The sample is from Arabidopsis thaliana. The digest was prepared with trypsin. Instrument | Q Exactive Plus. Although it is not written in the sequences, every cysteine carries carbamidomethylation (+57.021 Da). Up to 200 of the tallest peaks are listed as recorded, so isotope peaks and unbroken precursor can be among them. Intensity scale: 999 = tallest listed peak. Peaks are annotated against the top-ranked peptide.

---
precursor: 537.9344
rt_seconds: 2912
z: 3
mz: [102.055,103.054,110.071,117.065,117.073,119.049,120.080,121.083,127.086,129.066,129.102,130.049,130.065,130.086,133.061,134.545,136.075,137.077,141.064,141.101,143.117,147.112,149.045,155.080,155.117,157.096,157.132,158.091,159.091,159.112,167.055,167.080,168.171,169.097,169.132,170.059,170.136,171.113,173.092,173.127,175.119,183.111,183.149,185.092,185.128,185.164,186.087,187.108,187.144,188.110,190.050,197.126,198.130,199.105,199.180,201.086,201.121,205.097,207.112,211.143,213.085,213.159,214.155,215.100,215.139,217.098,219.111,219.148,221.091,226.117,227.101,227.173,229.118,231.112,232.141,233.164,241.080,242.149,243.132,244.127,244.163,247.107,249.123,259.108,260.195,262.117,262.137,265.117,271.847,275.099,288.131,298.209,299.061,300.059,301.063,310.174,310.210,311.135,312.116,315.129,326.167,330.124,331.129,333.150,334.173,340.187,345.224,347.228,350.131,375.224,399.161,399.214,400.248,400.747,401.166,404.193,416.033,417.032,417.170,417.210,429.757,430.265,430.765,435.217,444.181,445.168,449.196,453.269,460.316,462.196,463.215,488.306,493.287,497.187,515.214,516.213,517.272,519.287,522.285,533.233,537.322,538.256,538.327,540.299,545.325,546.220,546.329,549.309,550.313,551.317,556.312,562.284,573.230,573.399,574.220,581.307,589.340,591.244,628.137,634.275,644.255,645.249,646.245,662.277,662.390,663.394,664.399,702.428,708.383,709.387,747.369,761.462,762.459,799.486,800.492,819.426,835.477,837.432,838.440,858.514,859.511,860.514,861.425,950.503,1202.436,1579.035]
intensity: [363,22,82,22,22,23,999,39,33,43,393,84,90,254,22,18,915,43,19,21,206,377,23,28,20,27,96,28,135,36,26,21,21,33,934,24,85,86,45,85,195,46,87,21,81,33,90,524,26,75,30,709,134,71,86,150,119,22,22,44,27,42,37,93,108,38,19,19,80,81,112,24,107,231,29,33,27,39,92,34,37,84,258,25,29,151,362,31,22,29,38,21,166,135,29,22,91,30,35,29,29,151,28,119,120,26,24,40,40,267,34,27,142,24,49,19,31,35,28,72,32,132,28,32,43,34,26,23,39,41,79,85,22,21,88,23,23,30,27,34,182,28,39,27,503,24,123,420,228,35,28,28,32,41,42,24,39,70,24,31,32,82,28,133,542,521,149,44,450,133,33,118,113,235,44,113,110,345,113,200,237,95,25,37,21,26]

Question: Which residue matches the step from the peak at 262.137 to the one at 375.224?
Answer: The separation is 113.087, consistent with leucine or isoleucine (L/I) at residue mass 113.084.

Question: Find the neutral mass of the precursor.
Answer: Multiplying (m/z − 1.00728) by 3 gives a neutral mass of 1610.781 Da.

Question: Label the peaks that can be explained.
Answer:
y1	147.112
y2	262.137
y3	375.224
y4	488.306
y5	545.325
y6	708.383
y7	837.432
y8	950.503
b2	262.117
b3	333.150
b4	462.196
b5	591.244
b6	662.277
y1-H2O	129.102
y1-NH3	130.086
y2-H2O	244.127
y7-H2O	819.426
b4-H2O	444.181
b4-NH3	445.168
b5-H2O	573.230
b5-NH3	574.220
b6-H2O	644.255
b6-NH3	645.249
a6	634.275
NAE internal	315.129
YGL internal	334.173
EYG internal	350.131
AEEA internal	401.166
IEYG internal	463.215
imm. E	102.055
imm. F	120.080
imm. Y	136.075
imm. F iso1	121.083
imm. Y iso1	137.077
y5 iso1	546.329
y6 iso1	709.387
y7 iso1	838.440

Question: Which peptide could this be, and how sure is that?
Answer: FNAEEAIEYGLIDK
P(correct): 99%
Alternatives: n/a

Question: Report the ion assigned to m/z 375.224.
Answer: The signal at m/z 375.224 corresponds to y3, namely the last 3 residues (IDK), charge 1+.